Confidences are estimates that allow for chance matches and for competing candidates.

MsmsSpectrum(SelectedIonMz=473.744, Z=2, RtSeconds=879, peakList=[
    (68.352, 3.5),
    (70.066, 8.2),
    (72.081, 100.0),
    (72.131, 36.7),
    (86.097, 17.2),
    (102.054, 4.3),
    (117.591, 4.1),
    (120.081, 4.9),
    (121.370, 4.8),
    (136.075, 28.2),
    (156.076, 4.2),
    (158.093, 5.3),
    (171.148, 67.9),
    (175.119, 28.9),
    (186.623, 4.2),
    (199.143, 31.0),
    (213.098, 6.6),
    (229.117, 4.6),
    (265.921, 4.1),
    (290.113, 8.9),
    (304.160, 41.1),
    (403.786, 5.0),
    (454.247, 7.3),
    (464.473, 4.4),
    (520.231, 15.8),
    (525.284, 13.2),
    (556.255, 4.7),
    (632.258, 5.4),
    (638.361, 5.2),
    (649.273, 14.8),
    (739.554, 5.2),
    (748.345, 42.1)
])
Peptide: VVVETDER
Assignment confidence: 99%
Runners-up: nothing close
Theoretical neutral mass: 945.4767 Da | Backbone bonds with an ion: 5 of 7 | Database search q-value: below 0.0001
Explained peaks: 72.081 is immonium V, 102.054 is immonium E, 158.093 is y1-NH3, 171.148 is a2, 175.119 is y1, 199.143 is b2, 229.117 is internal-VE, 304.160 is y2, 520.231 is y4, 632.258 is y5-NH3, 649.273 is y5, 748.345 is y6

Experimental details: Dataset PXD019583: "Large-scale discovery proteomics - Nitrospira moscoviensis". The sample was prepared from Nitrospira moscoviensis. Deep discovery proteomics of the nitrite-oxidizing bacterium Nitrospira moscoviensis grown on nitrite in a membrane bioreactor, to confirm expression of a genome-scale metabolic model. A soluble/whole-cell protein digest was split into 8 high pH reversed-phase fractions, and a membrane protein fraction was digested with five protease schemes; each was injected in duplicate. Digestion: trypsin. For these measurements the instrument was Q Exactive.